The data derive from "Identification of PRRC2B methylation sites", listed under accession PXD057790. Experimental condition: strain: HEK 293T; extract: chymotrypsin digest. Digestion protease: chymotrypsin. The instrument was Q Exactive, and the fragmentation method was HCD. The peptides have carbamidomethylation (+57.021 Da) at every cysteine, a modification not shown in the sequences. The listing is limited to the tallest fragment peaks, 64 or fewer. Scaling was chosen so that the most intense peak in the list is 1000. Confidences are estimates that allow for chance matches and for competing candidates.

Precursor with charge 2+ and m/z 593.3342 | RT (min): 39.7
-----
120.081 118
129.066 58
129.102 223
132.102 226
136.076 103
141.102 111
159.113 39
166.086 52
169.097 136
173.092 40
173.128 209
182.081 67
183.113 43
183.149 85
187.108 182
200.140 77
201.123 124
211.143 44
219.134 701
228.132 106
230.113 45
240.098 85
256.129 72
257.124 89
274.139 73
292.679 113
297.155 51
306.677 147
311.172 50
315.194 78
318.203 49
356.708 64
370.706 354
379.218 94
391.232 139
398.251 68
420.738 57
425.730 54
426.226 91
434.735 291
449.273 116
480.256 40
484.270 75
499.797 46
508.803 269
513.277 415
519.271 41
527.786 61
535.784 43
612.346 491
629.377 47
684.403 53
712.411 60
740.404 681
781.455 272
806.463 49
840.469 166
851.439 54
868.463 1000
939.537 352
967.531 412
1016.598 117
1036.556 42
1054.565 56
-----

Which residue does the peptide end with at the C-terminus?
L/I = leucine or isoleucine.

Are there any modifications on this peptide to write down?
The answer is no.

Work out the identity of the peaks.
132.102 -> y_1; 159.113 -> int VS-CO; 169.097 -> int VS-H2O; 187.108 -> int VS; 200.140 -> int VQ-CO; 201.123 -> y_2-H2O; 219.134 -> y_2; 228.132 -> int VQ; 257.124 -> int QQ; 306.677 -> b_6^2; 318.203 -> y_3; 370.706 -> b_7^2; 398.251 -> b_4; 425.730 -> b_8-H2O^2; 426.226 -> b_8-NH3^2; 434.735 -> b_8^2; 484.270 -> b_9^2; 513.277 -> b_5; 519.271 -> b_10-NH3^2; 527.786 -> b_10^2; 612.346 -> b_6; 712.411 -> a_7; 740.404 -> b_7; 840.469 -> a_8; 851.439 -> b_8-NH3; 868.463 -> b_8; 939.537 -> a_9; 967.531 -> b_9; 1036.556 -> b_10-H2O; 1054.565 -> b_10

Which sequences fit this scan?
ARGIDVQQVSL
Conf.: confident, 99%

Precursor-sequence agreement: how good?
Calculation gives m/z 593.3329, hence an error of +2.1 ppm.

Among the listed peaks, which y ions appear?
y1, y2 and y3.

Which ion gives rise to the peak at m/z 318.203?
At m/z 318.203 the ion is y_3, which denotes the last 3 residues (VSL), charge 1+.

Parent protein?
Eukaryotic initiation factor 4A-I (EIF4A1, P60842), residues 333 to 343; the same sequence is also encoded elsewhere (other genes: 1).